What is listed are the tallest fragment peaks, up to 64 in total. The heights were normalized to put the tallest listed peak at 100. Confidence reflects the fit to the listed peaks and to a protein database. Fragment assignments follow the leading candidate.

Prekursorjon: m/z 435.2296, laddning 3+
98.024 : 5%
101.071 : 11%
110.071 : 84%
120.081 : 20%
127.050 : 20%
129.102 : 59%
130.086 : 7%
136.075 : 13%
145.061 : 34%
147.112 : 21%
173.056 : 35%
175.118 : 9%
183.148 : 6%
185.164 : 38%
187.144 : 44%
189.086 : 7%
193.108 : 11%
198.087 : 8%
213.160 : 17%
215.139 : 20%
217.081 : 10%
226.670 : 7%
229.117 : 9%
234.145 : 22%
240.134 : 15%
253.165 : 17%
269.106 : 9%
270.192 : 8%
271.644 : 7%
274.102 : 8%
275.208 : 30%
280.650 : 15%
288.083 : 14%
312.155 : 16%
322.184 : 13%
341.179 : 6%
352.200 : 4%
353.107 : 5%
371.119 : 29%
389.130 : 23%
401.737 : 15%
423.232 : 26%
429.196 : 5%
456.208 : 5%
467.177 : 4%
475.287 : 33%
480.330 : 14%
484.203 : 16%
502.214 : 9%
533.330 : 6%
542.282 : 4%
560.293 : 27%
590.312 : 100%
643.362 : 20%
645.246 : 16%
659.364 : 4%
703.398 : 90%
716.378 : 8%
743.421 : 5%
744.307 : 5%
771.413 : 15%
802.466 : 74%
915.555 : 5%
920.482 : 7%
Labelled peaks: y5 590.312, y6 703.398, y7 802.466, y1-H2O 129.102, internal TI-CO 187.144, internal IV-CO 185.164, b2 173.056, a2 145.061, y4 475.287, y2 275.208, b4-H2O 371.119, b4 389.130, y1 147.112, internal TI 215.139, internal IV 213.160, b5-H2O 484.203, y7^2 401.737, b3 288.083, internal DT 217.081, b5 502.214, internal ID 229.117, internal GDT 274.102, y1-NH3 130.086, internal DT-CO 189.086, internal IDAE 429.196, y8 915.555, y6^2 352.200
ID: DGDTIVIDAEKK
Match confidence: 0.99
Alternatives: none close
Molecular formula: C55H94N14O22; Theoretical neutral mass: 1302.6667 Da; Matched intensity: 60%; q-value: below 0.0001; Measured neutral mass: 1302.667 Da

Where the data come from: Source organism: Sordaria macrospora. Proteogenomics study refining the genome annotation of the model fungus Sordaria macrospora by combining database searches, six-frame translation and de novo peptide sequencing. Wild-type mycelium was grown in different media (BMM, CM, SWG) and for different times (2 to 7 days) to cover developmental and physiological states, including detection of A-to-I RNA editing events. Sample conditions: strain: R19027 (wild type); genotype: wild type; genome: PRJNA391581; material: mycelium; time: 7 days; medium: BMM liquid medium; method: trypsin digestion, pH 8. enzyme=trypsin.